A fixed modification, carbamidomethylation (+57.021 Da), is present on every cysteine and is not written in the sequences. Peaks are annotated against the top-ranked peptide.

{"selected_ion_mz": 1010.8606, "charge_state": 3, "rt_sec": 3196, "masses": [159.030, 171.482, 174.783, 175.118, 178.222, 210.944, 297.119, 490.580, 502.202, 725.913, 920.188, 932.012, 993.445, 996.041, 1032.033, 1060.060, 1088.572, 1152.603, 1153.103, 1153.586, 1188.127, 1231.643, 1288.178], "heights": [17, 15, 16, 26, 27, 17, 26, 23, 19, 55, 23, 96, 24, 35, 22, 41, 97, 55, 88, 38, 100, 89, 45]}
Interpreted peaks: 1188.127 = y24(2+), 1088.572 = y22(2+), 932.012 = y18(2+), 1231.643 = y25(2+), 1153.103 = y23(2+) 13C, 725.913 = y14(2+), 1152.603 = y23(2+), 1288.178 = y26(2+), 1060.060 = y21(2+), 996.041 = y19(2+), 175.118 = y1
Putative peptide: AAQGQLSAQGGAQPSVEAPAAPRPTATQLTR (high, 90%)
Mods: none
Elemental formula: C127H212N42O44
Theoretical neutral mass: 3029.5643 Da
Explained intensity: 73%
Bond coverage: 10 of 30
From protein: Mitochondrial glutamate carrier 1 (SLC25A22, Q9H936)
Order taken from the database: A1-Q5, G11-A12, P14-E17, A18-T30

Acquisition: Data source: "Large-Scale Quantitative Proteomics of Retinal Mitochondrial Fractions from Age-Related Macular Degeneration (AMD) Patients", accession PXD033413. The sample derives from Homo sapiens. The digestion used trypsin. Acquisition instrument: Orbitrap Fusion Lumos.